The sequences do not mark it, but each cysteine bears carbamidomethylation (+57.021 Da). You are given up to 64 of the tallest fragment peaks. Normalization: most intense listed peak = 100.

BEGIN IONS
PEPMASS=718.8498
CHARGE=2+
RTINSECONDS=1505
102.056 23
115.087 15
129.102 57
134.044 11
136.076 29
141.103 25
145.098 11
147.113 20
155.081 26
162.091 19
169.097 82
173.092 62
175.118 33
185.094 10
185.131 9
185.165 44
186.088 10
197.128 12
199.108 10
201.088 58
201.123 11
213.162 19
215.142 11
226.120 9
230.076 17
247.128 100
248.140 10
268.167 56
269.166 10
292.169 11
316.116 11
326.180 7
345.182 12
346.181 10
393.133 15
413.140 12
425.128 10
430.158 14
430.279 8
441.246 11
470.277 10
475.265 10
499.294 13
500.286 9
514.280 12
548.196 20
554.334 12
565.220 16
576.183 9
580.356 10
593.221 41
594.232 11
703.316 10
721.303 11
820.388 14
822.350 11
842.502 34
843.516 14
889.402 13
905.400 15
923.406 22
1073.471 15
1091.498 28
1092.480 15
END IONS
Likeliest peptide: AEDNYKTTPAVLD
P(correct): 99%
Competing matches: none
Monoisotopic mass: 1435.6831 Da
Explained intensity: 43%
Bond coverage: 10 of 12
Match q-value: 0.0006
Measured neutral mass: 1435.685 Da
Peptide ends: one end was not made by the enzyme
Fragment assignments: 247.128 -> y2, 173.092 -> a2, 201.088 -> b2, 268.167 -> internal PAV, 593.221 -> b5, 136.076 -> imm. Y, 1091.498 -> b10, 102.056 -> imm. E, 923.406 -> b8, 565.220 -> a5, 1073.471 -> b10-H2O, 905.400 -> b8-H2O, 430.158 -> b4, 514.280 -> y5, 316.116 -> b3, 134.044 -> y1, 822.350 -> b7, 721.303 -> b6, 703.316 -> b6-H2O, 576.183 -> b5-NH3

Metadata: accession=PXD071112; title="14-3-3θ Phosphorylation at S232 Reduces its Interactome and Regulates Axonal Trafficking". Source species: Mus musculus. The proteins were cleaved with trypsin. MS/MS on LTQ Orbitrap Velos, fragmentation by HCD.